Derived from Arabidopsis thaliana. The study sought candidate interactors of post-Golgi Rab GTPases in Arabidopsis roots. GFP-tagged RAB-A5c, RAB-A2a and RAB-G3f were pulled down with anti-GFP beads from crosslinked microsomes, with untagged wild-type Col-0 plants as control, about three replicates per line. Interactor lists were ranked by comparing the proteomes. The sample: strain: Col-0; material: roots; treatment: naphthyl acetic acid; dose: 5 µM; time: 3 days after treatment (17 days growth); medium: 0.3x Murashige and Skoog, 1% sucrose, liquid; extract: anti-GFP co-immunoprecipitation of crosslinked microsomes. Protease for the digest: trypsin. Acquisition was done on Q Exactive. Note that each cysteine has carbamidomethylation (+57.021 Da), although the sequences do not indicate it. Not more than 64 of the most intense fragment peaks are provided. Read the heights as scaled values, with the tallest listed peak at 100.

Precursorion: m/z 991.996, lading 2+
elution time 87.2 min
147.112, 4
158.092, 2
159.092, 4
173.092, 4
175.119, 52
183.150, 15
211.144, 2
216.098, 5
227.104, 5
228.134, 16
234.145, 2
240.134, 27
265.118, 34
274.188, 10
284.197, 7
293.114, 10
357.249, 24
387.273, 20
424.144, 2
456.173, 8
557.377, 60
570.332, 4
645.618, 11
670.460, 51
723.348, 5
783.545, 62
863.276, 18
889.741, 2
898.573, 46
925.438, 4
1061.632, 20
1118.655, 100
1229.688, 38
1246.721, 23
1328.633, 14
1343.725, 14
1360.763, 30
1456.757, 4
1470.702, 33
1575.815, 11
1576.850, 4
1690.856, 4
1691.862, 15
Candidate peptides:
1. YEDGGTNQGYDIIGLLVR 99%
PTMs: none
Share of listed intensity explained: 70%
Cleavages seen: 12 of 17
Residues the ladder does not order: Y1-E2, D3-T6, G14-L15
Peak assignments: 175.119 y1 | 274.188 y2 | 387.273 y3 | 557.377 y5 | 670.460 y6 | 783.545 y7 | 898.573 y8 | 1061.632 y9 | 1118.655 y10 | 1246.721 y11 | 1360.763 y12 | 293.114 b2 | 158.092 y1-NH3 | 1229.688 y11-NH3 | 1343.725 y12-NH3 | 265.118 a2 | 216.098 internal TN | 284.197 internal IIG